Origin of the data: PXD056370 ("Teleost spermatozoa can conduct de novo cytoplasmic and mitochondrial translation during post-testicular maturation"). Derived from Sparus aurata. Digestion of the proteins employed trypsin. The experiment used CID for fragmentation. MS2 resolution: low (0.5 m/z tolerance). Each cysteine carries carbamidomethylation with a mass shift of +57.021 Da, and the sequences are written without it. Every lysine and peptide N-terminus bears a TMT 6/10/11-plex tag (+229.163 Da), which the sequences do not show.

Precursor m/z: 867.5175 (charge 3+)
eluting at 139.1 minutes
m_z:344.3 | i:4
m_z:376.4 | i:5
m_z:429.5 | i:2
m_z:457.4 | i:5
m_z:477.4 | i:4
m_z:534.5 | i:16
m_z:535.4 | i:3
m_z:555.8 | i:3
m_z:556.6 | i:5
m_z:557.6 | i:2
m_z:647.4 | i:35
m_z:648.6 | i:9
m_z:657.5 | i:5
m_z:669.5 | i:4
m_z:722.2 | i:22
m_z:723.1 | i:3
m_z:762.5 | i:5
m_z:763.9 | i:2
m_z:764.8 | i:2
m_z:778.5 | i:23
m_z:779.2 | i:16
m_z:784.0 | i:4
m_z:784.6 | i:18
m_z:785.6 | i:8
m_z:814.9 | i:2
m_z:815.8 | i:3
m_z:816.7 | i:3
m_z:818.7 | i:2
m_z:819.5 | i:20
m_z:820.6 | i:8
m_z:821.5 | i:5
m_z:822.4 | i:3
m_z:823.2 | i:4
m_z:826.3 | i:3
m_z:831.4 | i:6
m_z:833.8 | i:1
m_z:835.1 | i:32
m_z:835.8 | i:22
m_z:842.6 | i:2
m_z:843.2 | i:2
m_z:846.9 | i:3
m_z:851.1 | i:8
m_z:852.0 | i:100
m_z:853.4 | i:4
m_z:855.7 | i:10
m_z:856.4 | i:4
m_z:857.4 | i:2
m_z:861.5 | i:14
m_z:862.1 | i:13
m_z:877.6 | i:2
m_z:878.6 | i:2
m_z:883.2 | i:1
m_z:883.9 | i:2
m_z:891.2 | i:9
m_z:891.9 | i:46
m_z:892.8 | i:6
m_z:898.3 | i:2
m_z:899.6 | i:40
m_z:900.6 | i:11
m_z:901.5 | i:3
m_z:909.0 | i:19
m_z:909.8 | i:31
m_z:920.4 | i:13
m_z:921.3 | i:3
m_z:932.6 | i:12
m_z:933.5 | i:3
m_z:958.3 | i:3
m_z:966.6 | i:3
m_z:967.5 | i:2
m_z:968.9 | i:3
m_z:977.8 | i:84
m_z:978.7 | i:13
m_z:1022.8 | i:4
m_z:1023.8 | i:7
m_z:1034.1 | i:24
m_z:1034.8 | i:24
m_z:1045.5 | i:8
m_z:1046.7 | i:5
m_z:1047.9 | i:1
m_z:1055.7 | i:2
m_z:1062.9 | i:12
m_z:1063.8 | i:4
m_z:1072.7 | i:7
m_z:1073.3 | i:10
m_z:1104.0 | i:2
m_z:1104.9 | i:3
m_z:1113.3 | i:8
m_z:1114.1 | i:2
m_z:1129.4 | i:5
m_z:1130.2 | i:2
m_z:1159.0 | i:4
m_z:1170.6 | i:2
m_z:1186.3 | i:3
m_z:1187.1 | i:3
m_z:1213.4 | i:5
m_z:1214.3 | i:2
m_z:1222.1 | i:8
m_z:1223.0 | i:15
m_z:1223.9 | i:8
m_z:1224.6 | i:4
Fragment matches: y1 +K 376.4, y2 +T 477.4, y3 +G 534.5, y4 +L 647.4, y5 +D 762.5, y6 +G 819.5, y7 +L 932.6, y11++ 823.2, y12++ +G 852.0, y13++ +D 909.0, y14++ +D 966.6, y16++ +VL 1072.7, y17++ +I 1129.4, b1 +N 344.3, b2 +I 457.4, b4 +VL 669.5, b5 +D 784.6, b6 +D 899.6, b9++ +GKE 722.2, b10++ +I 778.5, b11++ +L 835.1, b12++ +L 891.9, b13++ +G 920.4, b14++ +D 977.8, b15++ +L 1034.1, b16++ +G 1062.9, b17++ +T 1113.3, a2 429.5, y3 M+1 535.4, b5 M+1 785.6, y6 M+1 820.6, b6 M+1 900.6, y7 M+1 933.5
Candidate peptides:
- NIVLDDGKEILLGDLGTK - 0.99
Modified residues: only the fixed ones
Formula: C108[13C]12H205N24[15N]3O35
Precursor error: -3.8 ppm
Share of listed intensity explained: 62%
Bonds covered: 15 of 17
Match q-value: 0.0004
Species: Sparus aurata